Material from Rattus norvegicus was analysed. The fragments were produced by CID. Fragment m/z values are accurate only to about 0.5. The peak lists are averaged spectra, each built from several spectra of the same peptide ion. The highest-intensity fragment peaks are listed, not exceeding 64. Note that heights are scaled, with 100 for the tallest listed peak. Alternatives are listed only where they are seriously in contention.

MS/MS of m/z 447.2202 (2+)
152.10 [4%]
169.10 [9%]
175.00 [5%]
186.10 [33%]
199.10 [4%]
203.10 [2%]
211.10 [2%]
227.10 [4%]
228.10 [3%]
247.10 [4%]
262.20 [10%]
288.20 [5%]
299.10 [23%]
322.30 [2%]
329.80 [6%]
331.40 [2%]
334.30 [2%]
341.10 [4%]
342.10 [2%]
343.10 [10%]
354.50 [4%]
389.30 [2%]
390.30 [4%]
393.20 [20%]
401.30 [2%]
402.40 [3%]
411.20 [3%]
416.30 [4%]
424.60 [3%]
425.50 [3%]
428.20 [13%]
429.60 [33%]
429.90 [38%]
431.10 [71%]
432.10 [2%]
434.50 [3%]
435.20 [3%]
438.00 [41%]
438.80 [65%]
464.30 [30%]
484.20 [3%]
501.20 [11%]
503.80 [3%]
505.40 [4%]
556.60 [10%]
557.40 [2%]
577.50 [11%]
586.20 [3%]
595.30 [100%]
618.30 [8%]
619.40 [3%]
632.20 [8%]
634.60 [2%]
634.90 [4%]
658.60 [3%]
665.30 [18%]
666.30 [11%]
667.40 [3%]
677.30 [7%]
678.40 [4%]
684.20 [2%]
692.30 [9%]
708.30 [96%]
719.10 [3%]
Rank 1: GQIMAMSR
Estimated confidence: confident
Modified residues: none | Formula: C35H64N12O11S2 | Calculated mass: 892.4259 Da | Share of listed intensity explained: 48% | Bond coverage: 6 of 7 | Protein match: Complement C4 (C4, P08649) | Species: Rattus norvegicus | Stretches of unproven order: G1-Q2
Interpreted peaks:
| m/z | ion |
|---|---|
| 169.10 | b2-NH3 |
| 175.00 | y1 |
| 186.10 | b2 |
| 262.20 | y2 |
| 299.10 | b3 |
| 393.20 | y3 |
| 438.00 | prec-H2O++ |
| 464.30 | y4 |
| 484.20 | b5-NH3 |
| 501.20 | b5 |
| 595.30 | y5 |
| 632.20 | b6 |
| 708.30 | y6 |